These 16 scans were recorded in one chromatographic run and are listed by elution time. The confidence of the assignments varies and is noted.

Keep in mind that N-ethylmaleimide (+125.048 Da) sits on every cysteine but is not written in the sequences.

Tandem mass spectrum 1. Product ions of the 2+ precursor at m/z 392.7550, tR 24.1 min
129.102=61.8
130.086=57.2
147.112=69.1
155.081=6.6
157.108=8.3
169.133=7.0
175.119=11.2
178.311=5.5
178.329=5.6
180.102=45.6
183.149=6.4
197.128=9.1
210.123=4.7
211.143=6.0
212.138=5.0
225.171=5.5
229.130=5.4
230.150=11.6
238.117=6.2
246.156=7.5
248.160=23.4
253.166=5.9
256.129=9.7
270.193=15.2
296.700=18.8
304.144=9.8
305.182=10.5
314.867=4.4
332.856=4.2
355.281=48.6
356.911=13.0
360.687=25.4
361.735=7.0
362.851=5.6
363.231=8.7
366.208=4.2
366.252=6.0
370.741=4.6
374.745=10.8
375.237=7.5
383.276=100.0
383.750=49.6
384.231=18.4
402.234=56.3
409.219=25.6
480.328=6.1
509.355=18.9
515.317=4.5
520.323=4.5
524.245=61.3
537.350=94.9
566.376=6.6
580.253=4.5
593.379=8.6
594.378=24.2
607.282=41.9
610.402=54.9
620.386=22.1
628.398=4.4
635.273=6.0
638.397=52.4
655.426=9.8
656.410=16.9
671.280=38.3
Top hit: RLIPGTK
Confidence: 99%
Precursor mass error: -1.6 ppm | Bond coverage: 6 of 6 | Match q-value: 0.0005
Matched peaks:
ion	m/z
y1	147.11
y2	248.16
y3	305.18
y4	402.23
y5	515.32
y6	628.40
b2	270.19
b3	383.28
b4	480.33
b5	537.35
b6	638.40
y1-H2O	129.10
y1-NH3	130.09
y2-H2O	230.15
b2-NH3	253.17
b3-NH3	366.25
b5-NH3	520.32
b6-H2O	620.39
a3	355.28
a5	509.36
a6	610.40
p-H2O(2+)	383.75
int PG	155.08
int IP-CO	183.15
int IP	211.14
int PGT-H2O	238.12
int PGT	256.13

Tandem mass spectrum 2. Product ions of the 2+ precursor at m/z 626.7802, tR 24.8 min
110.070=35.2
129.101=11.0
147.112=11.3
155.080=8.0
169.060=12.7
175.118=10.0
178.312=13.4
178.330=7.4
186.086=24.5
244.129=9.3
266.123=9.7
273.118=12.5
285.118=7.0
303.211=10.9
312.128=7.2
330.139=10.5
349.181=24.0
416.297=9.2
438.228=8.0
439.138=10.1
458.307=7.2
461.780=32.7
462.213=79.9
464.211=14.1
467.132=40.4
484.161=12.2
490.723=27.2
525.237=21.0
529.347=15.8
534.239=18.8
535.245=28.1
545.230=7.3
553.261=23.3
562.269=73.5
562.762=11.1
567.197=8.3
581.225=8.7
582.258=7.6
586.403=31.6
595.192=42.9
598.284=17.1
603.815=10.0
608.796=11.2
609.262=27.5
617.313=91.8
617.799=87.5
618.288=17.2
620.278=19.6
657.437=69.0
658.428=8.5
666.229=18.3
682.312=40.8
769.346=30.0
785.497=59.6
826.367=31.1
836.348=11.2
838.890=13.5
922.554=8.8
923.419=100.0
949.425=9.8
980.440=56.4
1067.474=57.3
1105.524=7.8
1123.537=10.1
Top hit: ANSGPGSFADSSR
Confidence: 99%
Precursor mass error: -1.7 ppm | Bond coverage: 10 of 12 | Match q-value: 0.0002
Matched peaks:
ion	m/z
y1	175.12
y3	349.18
y4	464.21
y5	535.25
y6	682.31
y7	769.35
y8	826.37
y9	923.42
y9(2+)	462.21
y10	980.44
y10(2+)	490.72
y11	1067.47
y11(2+)	534.24
b2	186.09
b3	273.12
b4	330.14
y11-H2O(2+)	525.24
y12-H2O(2+)	582.26
b2-NH3	169.06
b4-H2O	312.13

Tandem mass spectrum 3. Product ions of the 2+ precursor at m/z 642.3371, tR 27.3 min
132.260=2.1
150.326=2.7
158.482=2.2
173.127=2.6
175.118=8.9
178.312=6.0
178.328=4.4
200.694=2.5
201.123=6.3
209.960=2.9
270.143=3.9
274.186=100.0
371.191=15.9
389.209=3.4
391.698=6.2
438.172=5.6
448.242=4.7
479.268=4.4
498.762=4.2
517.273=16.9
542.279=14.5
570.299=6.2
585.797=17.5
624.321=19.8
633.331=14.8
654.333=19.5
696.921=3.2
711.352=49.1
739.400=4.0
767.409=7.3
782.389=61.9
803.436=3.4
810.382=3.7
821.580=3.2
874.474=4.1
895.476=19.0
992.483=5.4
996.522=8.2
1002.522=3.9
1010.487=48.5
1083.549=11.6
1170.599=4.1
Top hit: LSSTLAGHGADVR
Confidence: 99%
Precursor mass error: -2.6 ppm | Bond coverage: 10 of 12 | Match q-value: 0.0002
Matched peaks:
ion	m/z
y1	175.12
y2	274.19
y5	517.27
y6	654.33
y7	711.35
y8	782.39
y8(2+)	391.70
y10	996.52
y10(2+)	498.76
y11	1083.55
y11(2+)	542.28
y12	1170.60
y12(2+)	585.80
b2	201.12
b4	389.21
b8	767.41
b11	1010.49
b3-H2O	270.14
b4-H2O	371.19
b11-H2O	992.48
a2	173.13
p-H2O(2+)	633.33

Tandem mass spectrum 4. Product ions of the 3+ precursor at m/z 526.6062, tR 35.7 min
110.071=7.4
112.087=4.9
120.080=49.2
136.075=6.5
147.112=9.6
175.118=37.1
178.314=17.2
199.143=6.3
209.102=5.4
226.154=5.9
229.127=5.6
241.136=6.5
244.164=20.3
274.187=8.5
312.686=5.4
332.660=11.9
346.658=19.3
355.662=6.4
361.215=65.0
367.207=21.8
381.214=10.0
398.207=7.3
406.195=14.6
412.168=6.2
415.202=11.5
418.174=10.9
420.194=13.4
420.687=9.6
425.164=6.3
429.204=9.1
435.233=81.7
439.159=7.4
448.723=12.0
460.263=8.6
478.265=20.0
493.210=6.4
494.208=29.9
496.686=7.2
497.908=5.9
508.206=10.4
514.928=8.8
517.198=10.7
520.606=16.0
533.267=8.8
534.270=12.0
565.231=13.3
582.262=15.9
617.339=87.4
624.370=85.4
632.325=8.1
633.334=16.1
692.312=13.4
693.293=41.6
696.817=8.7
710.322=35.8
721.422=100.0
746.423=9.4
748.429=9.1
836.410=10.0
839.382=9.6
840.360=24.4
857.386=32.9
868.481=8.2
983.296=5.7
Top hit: QTSHAGQFPPPSVPK
Confidence: 90%
Precursor mass error: -1.9 ppm | Bond coverage: 6 of 14 | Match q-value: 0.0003 | Protein match: Phosphatidate cytidylyltransferase, mitochondrial (FGENESH: predicted gene_15.221, A0A0K3CN70)
Matched peaks:
ion	m/z
y1	147.11
y2	244.16
y6	624.37
y6(2+)	312.69
y7	721.42
y7(2+)	361.22
y8	868.48
b6	582.26
b7	710.32
b7(2+)	355.66
b8	857.39
y2-H2O	226.15
b6-NH3	565.23
b7-H2O	692.31
b7-NH3	693.29
b7-H2O(2+)	346.66
b8-H2O	839.38
b8-NH3	840.36
b8-H2O(2+)	420.19
b8-NH3(2+)	420.69
p-H2O(3+)	520.61
int HA	209.10
int PPSV	381.21
int PPPSV	478.27
imm(H)	110.07
imm(F)	120.08

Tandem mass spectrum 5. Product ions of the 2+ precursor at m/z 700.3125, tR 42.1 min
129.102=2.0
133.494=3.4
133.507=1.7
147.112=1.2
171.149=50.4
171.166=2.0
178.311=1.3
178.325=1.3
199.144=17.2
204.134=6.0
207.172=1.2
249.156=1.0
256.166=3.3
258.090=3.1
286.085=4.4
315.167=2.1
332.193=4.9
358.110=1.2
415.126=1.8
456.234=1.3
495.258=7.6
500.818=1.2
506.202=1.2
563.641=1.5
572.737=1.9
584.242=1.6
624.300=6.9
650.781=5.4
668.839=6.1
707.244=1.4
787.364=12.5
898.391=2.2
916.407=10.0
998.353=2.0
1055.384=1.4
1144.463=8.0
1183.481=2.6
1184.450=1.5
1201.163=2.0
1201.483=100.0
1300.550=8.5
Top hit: VVGCEYEYQGK
Confidence: 99%
Precursor mass error: -1.5 ppm | Bond coverage: 10 of 10 | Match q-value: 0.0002
Matched peaks:
ion	m/z
y1	147.11
y2	204.13
y3	332.19
y4	495.26
y5	624.30
y6	787.36
y7	916.41
y8	1144.46
y8(2+)	572.74
y9	1201.48
y10	1300.55
y10(2+)	650.78
b2	199.14
b3	256.17
y1-H2O	129.10
y3-NH3	315.17
y7-H2O	898.39
y9-H2O	1183.48
y9-NH3	1184.45
a2	171.15
int GC-CO	258.09
int GC	286.09
int CE	358.11
int GCE	415.13

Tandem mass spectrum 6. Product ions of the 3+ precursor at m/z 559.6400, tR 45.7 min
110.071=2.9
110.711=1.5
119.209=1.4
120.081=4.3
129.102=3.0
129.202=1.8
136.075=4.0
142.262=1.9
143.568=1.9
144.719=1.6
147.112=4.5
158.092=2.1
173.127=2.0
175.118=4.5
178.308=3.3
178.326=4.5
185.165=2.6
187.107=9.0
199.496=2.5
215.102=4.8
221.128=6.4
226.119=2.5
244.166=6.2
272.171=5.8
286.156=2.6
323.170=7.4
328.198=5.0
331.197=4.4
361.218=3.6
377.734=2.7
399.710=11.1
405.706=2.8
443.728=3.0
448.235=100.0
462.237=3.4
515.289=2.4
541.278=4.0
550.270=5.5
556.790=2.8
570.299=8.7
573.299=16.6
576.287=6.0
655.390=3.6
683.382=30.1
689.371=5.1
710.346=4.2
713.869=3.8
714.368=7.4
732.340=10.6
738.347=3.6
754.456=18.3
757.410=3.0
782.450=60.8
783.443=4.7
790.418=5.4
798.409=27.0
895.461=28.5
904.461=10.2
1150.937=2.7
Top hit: GLRGDAIVPPQPDSVR
Confidence: 90%
Precursor mass error: -1.4 ppm | Bond coverage: 7 of 15 | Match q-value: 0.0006
Matched peaks:
ion	m/z
y1	175.12
y3	361.22
y5	573.30
y7	798.41
y7(2+)	399.71
y8	895.46
y8(2+)	448.24
b6	570.30
b7	683.38
b8	782.45
y1-NH3	158.09
a7	655.39
a8	754.46
int SV	187.11
int PQ	226.12
int PPQ	323.17

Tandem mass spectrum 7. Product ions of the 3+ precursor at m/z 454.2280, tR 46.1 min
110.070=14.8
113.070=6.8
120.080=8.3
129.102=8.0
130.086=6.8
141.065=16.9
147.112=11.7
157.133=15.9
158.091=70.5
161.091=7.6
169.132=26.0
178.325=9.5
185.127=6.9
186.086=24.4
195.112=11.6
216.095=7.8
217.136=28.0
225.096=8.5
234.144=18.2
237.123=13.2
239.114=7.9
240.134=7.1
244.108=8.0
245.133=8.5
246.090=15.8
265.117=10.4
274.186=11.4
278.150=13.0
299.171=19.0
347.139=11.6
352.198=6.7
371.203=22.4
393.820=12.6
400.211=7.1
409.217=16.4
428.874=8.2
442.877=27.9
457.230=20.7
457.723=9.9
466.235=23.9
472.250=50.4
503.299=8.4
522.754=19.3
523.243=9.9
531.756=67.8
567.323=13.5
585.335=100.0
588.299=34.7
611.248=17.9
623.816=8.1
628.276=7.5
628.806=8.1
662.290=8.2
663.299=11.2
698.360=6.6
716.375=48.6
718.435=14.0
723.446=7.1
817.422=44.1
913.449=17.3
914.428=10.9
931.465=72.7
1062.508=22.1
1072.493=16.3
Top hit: NALMNTMLTHSK
Confidence: 99%
Precursor mass error: -1.3 ppm | Bond coverage: 11 of 11 | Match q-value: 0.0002
Matched peaks:
ion	m/z
y1	147.11
y2	234.14
y3	371.20
y4	472.25
y5	585.34
y6	716.38
y7	817.42
y7(2+)	409.22
y8	931.47
y8(2+)	466.24
y9	1062.51
y9(2+)	531.76
y10(2+)	588.30
y11(2+)	623.82
b2	186.09
b3	299.17
y1-H2O	129.10
y1-NH3	130.09
y5-H2O	567.32
y6-H2O	698.36
y7-H2O(2+)	400.21
y8-H2O	913.45
y8-H2O(2+)	457.23
y8-NH3(2+)	457.72
y9-H2O(2+)	522.75
y9-NH3(2+)	523.24
b6-NH3	628.28
a2	158.09
int AL-CO	157.13
int AL	185.13
int LM-CO	217.14
int HS	225.10
int TH	239.11
int LM	245.13
int MN	246.09
int MNT	347.14
int LTH	352.20
imm(H)	110.07

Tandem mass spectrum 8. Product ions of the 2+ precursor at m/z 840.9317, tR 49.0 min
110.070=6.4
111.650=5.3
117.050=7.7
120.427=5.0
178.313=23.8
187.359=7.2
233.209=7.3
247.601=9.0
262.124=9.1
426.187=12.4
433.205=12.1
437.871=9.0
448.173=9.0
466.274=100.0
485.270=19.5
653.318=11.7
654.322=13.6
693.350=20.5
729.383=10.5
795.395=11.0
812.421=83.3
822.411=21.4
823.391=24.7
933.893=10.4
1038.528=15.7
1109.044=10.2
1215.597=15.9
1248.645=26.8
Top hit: PAYTPLPTSATDPPPR
Confidence: 60%
Next best: something unlisted, probability 40%
Matched peaks:
ion	m/z
y4	466.27
y10	1038.53
y12	1248.65
b4	433.21
b12	1215.60
y8-H2O	822.41
y8-NH3	823.39

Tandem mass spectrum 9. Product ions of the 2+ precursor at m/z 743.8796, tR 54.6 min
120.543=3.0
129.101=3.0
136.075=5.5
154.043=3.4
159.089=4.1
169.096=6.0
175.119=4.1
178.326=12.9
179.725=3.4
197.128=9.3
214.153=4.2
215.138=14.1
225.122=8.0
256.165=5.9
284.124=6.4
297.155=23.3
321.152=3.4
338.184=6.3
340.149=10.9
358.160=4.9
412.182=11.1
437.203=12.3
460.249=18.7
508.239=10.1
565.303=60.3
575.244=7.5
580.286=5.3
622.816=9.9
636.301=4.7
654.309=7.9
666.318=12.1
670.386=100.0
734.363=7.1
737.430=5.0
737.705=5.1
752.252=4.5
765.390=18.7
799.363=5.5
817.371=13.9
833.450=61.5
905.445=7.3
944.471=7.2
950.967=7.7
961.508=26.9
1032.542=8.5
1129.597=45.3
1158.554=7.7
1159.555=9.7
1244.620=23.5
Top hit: EIDPAQYPLPTSR
Confidence: 99%
Precursor mass error: -1.2 ppm | Bond coverage: 8 of 12 | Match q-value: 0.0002
Matched peaks:
ion	m/z
y1	175.12
y4	460.25
y6	670.39
y7	833.45
y8	961.51
y9	1032.54
y10	1129.60
y10(2+)	565.30
y11	1244.62
y11(2+)	622.82
b3	358.16
b6	654.31
b7	817.37
b2-H2O	225.12
b3-H2O	340.15
b4-H2O	437.20
b5-H2O	508.24
b6-H2O	636.30
b7-H2O	799.36
a2	215.14
int PA	169.10
int DPA	284.12
int PAQ	297.16
int DPAQ	412.18
imm(Y)	136.08

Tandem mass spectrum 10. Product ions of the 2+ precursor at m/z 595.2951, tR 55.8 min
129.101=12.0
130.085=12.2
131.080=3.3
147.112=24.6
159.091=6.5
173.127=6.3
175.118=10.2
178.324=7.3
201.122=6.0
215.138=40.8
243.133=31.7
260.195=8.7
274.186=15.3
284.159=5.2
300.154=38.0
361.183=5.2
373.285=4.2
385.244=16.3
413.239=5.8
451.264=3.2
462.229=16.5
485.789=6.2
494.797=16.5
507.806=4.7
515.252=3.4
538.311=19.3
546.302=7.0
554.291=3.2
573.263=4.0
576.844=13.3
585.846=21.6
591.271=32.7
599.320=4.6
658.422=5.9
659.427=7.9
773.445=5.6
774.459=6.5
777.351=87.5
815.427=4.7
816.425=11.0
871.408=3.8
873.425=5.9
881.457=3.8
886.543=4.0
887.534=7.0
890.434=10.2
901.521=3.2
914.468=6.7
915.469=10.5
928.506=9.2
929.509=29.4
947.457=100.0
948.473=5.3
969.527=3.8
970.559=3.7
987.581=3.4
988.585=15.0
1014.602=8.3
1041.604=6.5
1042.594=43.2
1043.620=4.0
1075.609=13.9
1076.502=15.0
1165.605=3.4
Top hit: LEGLWETADR
Confidence: 99%
Precursor mass error: -1.6 ppm | Bond coverage: 8 of 9 | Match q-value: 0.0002
Matched peaks:
ion	m/z
y1	175.12
y3	361.18
y4	462.23
y5	591.27
y6	777.35
y7	890.43
y8	947.46
y9	1076.50
b2	243.13
b3	300.15
b4	413.24
b5	599.32
y5-H2O	573.26
a2	215.14
a4	385.24
imm(W)	159.09

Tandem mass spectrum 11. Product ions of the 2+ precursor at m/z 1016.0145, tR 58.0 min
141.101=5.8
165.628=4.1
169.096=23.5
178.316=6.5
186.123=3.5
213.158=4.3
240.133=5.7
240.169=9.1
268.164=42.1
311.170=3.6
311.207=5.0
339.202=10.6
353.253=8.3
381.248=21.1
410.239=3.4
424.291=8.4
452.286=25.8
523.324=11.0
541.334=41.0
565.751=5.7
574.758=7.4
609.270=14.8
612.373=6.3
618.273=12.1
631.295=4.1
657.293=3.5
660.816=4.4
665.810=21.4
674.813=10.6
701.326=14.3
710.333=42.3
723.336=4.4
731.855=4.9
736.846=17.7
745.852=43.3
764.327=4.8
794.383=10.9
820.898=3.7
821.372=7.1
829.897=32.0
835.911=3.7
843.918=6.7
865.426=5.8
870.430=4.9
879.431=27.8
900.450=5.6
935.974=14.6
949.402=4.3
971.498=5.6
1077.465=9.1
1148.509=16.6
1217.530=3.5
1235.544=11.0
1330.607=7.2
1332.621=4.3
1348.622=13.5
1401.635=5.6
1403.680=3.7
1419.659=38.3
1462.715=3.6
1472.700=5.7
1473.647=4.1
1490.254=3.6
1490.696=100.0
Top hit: SPAQNEHGQQASLAAPAVLAA
Confidence: 99%
Precursor mass error: -1.8 ppm | Bond coverage: 13 of 20 | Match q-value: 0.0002 | Protein match: BY PROTMAP: gi|342321174|gb|EGU13109.1| Proteophosphoglycan ppg4 [Rhodotorula glutinis ATCC 204091] (FGENESH: predicted gene_12.185, A0A0K3CKH1)
Matched peaks:
ion	m/z
y6	541.33
y7	612.37
b7	764.33
b9	949.40
b10	1077.47
b11	1148.51
b11(2+)	574.76
b12	1235.54
b12(2+)	618.27
b13	1348.62
b13(2+)	674.81
b14	1419.66
b14(2+)	710.33
b15	1490.70
b15(2+)	745.85
b16(2+)	794.38
b17(2+)	829.90
b18(2+)	879.43
b19(2+)	935.97
b20(2+)	971.50
b11-H2O(2+)	565.75
b12-H2O	1217.53
b13-H2O	1330.61
b13-H2O(2+)	665.81
b14-H2O(2+)	701.33
b15-H2O	1472.70
b15-H2O(2+)	736.85
b17-H2O(2+)	820.90
b18-H2O(2+)	870.43
int PA-CO	141.10
int PA	169.10
int VL	213.16
int AAP	240.13
int PAV	268.16
int AAPA	311.17
int APAV	339.20
int PAVL	381.25
int PAVLA	452.29

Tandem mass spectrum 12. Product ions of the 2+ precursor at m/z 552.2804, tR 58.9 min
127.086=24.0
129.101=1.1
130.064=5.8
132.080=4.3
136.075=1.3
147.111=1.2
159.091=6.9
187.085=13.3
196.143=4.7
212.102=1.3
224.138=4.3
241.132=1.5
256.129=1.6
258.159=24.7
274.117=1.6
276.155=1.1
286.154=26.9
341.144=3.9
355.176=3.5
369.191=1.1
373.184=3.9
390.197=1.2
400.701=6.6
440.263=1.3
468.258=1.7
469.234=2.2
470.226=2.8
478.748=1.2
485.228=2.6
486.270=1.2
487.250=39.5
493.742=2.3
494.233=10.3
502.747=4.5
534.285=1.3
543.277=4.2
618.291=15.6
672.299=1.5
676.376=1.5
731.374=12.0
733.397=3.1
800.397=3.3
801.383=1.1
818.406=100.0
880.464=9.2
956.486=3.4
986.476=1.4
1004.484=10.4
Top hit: VWSLMPNEK
Confidence: 99%
Precursor mass error: -1.7 ppm | Bond coverage: 8 of 8 | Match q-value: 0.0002 | Protein match: Eukaryotic translation initiation factor 3 subunit C (NIP1, A0A511KBN6)
Matched peaks:
ion	m/z
y1	147.11
y2	276.16
y3	390.20
y4	487.25
y5	618.29
y6	731.37
y7	818.41
y8	1004.48
y8(2+)	502.75
b2	286.15
b3	373.18
b4	486.27
y1-H2O	129.10
y4-NH3	470.23
y7-H2O	800.40
y7-NH3	801.38
y7-H2O(2+)	400.70
y8-H2O	986.48
y8-H2O(2+)	493.74
y8-NH3(2+)	494.23
b3-H2O	355.18
b4-H2O	468.26
a2	258.16
p-H2O(2+)	543.28
int PN	212.10
int WS	274.12
int PNE	341.14
imm(W)	159.09

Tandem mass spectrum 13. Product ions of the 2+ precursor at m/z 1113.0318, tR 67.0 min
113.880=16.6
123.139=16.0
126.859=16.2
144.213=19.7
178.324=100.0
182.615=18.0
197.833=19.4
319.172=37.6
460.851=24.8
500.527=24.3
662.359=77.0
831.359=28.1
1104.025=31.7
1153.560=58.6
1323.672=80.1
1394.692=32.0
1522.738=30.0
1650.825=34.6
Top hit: ASGGSSGAGAQAGLGGTFEPFVGSR
Confidence: 90%
Precursor mass error: -0.8 ppm | Bond coverage: 7 of 24 | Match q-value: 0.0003
Matched peaks:
ion	m/z
y3	319.17
y6	662.36
y11	1153.56
y13	1323.67
y14	1394.69
y15	1522.74
y17	1650.83
b11	831.36
p-H2O(2+)	1104.03

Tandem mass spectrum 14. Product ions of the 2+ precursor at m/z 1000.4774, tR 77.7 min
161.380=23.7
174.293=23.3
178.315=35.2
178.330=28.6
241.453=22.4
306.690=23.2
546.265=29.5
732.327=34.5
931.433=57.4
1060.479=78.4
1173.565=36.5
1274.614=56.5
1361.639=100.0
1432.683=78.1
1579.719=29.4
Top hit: YGSLFASTIEAQWEQGGR
Confidence: 90%
Precursor mass error: -1.7 ppm | Bond coverage: 7 of 17 | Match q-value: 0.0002 | Protein match: TBP-associated factor 6 (FGENESH: predicted gene_7.276, A0A0K3CHR4)
Matched peaks:
ion	m/z
y5	546.27
y8	931.43
y9	1060.48
y10	1173.57
y11	1274.61
y12	1361.64
y13	1432.68

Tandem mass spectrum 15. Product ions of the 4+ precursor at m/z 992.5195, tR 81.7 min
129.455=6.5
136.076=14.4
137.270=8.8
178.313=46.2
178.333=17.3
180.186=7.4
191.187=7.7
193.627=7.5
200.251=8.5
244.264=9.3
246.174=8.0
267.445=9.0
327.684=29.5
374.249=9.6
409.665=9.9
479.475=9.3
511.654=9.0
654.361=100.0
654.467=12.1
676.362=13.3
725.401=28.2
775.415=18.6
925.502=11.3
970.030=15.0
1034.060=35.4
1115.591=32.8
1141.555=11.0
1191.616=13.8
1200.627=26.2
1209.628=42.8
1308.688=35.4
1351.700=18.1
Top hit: RDPALAEPM[Oxidation]PLVHPTLALQYSTPTPLESSLAPPVEGR
Confidence: 60%
Next best: something unlisted, probability 40%
Matched peaks:
ion	m/z
y6	654.36
y6(2+)	327.68
y7	725.40
y9	925.50
y13	1351.70
y13(2+)	676.36
y15(2+)	775.42
b18(2+)	970.03
b19(2+)	1034.06
b20(2+)	1115.59
b22(2+)	1209.63
b24(2+)	1308.69
b22-H2O(2+)	1200.63
imm(Y)	136.08

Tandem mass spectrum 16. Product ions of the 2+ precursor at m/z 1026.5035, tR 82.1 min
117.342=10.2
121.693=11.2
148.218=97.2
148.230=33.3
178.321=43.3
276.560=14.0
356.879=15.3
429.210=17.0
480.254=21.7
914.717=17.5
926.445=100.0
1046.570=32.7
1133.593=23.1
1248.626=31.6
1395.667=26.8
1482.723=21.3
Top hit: LSPSNASFDSPAALVDGFTR
Confidence: 90%
Precursor mass error: -1.7 ppm | Bond coverage: 7 of 19 | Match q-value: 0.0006 | Protein match: FGENESH: predicted gene_13.275 protein (FGENESH: predicted gene_13.275, A0A0K3CLP8)
Matched peaks:
ion	m/z
y4	480.25
y10	1046.57
y11	1133.59
y12	1248.63
y13	1395.67
y14	1482.72
y18(2+)	926.45

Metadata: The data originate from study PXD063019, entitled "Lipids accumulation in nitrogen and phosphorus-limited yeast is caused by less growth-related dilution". Species listed for the study: Yarrowia lipolytica and Rhodotorula toruloides. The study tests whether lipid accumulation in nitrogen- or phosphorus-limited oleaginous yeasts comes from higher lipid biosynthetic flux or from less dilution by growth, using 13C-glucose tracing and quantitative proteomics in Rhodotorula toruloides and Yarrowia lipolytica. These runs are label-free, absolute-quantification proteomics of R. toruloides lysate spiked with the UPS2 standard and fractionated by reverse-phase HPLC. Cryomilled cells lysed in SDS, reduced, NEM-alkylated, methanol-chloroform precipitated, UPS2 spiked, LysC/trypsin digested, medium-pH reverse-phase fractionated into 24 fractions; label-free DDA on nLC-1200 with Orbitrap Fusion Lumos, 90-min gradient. Sample conditions: strain: IFO0880; material: cells; method: label-free data-dependent acquisition, Orbitrap Fusion Lumos. Enzyme: trypsin. Fragmentation used: HCD.